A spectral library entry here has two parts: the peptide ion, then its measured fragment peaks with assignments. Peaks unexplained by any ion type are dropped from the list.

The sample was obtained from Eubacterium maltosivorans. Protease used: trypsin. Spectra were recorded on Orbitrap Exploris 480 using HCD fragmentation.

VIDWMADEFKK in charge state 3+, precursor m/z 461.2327
104.053; 75 Imm-M / 129.102; 362 y1-H2O / 130.085; 67 y1-NH3 / 147.113; 81 y1 / 159.091; 289 Imm-W /
185.165; 999 a2 / 201.123; 86 ID-CO internal / 213.160; 148 b2 / 229.117; 57 ID internal / 274.119; 719 DW-CO internal /
275.208; 162 y2 / 276.171; 99 FK internal / 302.113; 679 DW internal / 316.116; 86 ADE internal / 328.184; 75 b3 /
415.195; 57 IDW internal / 422.275; 204 y3 / 433.154; 60 DWM internal / 434.718; 58 y7^2 / 463.179; 62 ADEF internal /
519.236; 93 y8-NH3^2 / 527.755; 83 y8^2 / 528.256; 91 y8^2 M+1 / 551.318; 142 y4 / 585.269; 226 y9^2 /
666.338; 296 y5 / 737.381; 824 y6 / 868.422; 899 y7 / 1054.505; 109 y8 / 1169.534; 123 y9
Conf.: 99%

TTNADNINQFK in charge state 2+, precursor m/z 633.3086
129.102; 304 y1-H2O / 130.086; 431 y1-NH3 / 175.106; 642 a2 / 203.102; 534 b2 / 536.279; 533 y4 /
763.417; 449 y6 / 878.437; 999 y7 / 949.470; 519 y8 / 1063.522; 846 y9
Conf.: 99%